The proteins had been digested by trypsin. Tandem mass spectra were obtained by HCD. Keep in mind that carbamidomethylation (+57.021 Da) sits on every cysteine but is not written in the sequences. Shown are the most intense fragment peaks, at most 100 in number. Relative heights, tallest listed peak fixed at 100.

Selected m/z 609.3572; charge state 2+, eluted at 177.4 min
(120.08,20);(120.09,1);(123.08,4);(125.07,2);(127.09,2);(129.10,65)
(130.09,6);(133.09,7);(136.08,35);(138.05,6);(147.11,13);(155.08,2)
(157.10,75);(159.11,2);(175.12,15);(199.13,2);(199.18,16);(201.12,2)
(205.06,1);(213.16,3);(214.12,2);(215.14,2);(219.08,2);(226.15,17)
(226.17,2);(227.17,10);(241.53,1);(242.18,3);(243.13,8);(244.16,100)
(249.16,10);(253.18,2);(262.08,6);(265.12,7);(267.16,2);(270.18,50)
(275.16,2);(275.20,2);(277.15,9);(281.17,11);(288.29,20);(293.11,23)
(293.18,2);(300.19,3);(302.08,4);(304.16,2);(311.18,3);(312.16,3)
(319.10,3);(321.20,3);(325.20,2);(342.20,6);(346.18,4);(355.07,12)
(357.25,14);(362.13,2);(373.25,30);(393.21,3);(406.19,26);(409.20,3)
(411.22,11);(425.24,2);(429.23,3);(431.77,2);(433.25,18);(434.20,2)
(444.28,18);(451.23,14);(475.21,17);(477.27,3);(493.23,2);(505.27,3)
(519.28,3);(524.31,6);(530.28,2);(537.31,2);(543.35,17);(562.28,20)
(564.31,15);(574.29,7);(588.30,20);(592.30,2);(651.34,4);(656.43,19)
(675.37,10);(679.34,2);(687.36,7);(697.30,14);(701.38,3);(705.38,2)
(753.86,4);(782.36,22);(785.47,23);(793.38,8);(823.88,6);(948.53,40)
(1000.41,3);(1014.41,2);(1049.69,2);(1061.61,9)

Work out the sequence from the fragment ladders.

A precursor at m/z 609.3572 with charge 2+ means a neutral mass of 1216.700 Da.

y series from the C-terminal end, starting value H2O + H+ (19.018):
y1 147.11: +128.09 = K
y2 244.16: +97.05 = P
y3 357.25: +113.09 = L/I
y4 444.28: +87.03 = S
y5 543.35: +99.07 = V
y6 656.43: +113.08 = L/I
y7 785.47: +129.04 = E
y8 948.53: +163.06 = Y
Delta (MH+ - last y): 269.18 = a mass that would fit L/I + R

The b series goes from the N-terminus, and its starting value is a proton (1.007):
b? 157.10: +156.09 = a mass that would fit R, or G + V
b? 270.18: +113.08 = L/I
b? 433.25: +163.07 = Y
b? 562.28: +129.03 = E
b? 675.37: +113.09 = L/I

That gives [156.09 Da]LYELVSLPK; these steps do not settle the rest. Any L could be I.

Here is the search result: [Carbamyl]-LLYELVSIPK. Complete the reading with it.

[Carbamyl]-L accounts for the 156.09 gap (calc. 156.090).
The peptide's calculated mass is 1216.707 Da.

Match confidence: 0.99
Peak identities:
- 147.11: y1
- 244.16: y2
- 357.25: y3
- 444.28: y4
- 543.35: y5
- 656.43: y6
- 785.47: y7
- 948.53: y8
- 157.10: b1
- 270.18: b2
- 433.25: b3
- 562.28: b4
- 675.37: b5
- 130.09: y1-NH3
- 226.15: y2-H2O
- 129.10: a1
- 242.18: a2
- 201.12: internal SI
- 213.16: internal LV
- 243.13: internal EL
- 249.16: internal LY-CO
- 265.12: internal YE-CO
- 277.15: internal LY
- 293.11: internal YE
- 300.19: internal LVS
- 342.20: internal ELV
- 406.19: internal LYE
- 429.23: internal ELVS
- 505.27: internal YELV
- 519.28: internal LYEL
- 136.08: imm(Y)